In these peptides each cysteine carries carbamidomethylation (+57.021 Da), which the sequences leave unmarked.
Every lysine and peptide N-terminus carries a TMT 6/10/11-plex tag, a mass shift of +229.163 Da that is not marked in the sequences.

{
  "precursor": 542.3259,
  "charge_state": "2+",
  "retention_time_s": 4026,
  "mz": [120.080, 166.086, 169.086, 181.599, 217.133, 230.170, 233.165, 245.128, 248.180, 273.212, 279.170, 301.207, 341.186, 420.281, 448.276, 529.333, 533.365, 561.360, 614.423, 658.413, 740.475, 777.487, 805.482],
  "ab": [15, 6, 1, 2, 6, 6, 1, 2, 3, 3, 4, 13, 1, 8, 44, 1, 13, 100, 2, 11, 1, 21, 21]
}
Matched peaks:
* 120.080 = F immonium
* 166.086 = y1
* 217.133 = PF-CO internal
* 230.170 = whole tag
* 245.128 = PF internal
* 273.212 = a1
* 279.170 = y2
* 301.207 = b1
* 420.281 = a2
* 448.276 = b2
* 533.365 = a3
* 561.360 = b3
* 658.413 = b4
* 777.487 = a5
* 805.482 = b5
Call: AFLPFLF
Certainty: 0.99
Alternative assignments: n/a
Formula: C55[13C]4H83N8[15N]O10 | Calculated monoisotopic mass: 1082.6367 Da | Error: +0.5 ppm | Backbone bonds with an ion: 6 of 6

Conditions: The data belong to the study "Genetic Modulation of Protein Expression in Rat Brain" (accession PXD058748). This one is from Rattus norvegicus. Experimental condition: material: whole brain. Proteins were subjected to digestion with trypsin. Measured on Orbitrap Fusion (HCD).